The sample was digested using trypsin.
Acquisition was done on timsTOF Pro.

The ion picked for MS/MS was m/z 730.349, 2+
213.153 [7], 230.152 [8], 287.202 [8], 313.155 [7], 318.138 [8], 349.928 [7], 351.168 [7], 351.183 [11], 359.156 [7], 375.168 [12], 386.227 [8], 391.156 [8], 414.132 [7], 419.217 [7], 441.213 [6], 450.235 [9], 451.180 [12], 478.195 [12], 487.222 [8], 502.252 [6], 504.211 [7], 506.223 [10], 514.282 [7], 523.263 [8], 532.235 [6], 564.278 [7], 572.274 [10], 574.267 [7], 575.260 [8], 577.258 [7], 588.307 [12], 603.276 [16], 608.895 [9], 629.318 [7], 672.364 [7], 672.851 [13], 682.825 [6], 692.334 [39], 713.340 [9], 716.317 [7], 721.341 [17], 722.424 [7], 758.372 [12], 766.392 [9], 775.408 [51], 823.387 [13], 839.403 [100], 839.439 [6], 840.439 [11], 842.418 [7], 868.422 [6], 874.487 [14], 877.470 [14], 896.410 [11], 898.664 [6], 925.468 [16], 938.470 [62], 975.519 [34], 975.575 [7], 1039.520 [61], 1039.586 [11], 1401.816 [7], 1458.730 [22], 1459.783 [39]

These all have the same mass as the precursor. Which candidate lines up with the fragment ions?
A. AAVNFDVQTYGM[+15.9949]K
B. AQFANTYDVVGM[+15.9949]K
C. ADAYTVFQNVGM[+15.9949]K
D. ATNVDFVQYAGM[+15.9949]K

C
The number of matched b and y ions is 2 for A, 2 for B, 8 for C and 2 for D.

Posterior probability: 0.99
Fragment ions: {"351.168": "y3", "450.235": "y4", "451.180": "int. DAYT", "504.211": "b5-H2O", "564.278": "y5", "603.276": "b6-H2O", "692.334": "y6", "721.341": "precursor-H2O^2", "775.408": "y7-CH4SO", "839.403": "y7", "896.410": "b8", "938.470": "y8", "975.519": "y9-CH4SO", "1039.520": "y9"}